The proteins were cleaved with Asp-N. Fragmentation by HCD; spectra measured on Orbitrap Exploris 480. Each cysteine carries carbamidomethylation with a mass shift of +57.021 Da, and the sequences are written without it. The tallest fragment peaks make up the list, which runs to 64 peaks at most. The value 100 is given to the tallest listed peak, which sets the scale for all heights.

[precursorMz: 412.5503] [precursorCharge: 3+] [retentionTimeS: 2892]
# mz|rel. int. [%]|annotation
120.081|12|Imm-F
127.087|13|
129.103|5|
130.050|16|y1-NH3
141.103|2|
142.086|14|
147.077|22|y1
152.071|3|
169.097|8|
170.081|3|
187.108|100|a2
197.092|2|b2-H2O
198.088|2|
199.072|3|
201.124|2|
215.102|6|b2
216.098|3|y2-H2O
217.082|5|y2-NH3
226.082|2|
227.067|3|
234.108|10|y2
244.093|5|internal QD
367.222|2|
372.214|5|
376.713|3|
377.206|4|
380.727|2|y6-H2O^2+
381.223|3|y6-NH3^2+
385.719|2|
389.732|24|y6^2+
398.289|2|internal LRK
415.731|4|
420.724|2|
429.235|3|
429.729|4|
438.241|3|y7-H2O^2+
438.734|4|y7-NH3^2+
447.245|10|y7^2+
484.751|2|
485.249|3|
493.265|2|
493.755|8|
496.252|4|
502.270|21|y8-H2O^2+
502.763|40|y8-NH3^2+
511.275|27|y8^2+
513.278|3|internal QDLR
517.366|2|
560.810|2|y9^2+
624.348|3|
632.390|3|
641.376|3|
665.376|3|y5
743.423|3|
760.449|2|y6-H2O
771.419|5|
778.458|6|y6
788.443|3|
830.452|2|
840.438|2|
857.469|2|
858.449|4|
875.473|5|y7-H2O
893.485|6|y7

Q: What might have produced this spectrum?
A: DVQDLRKFSQ (prob. 0.99)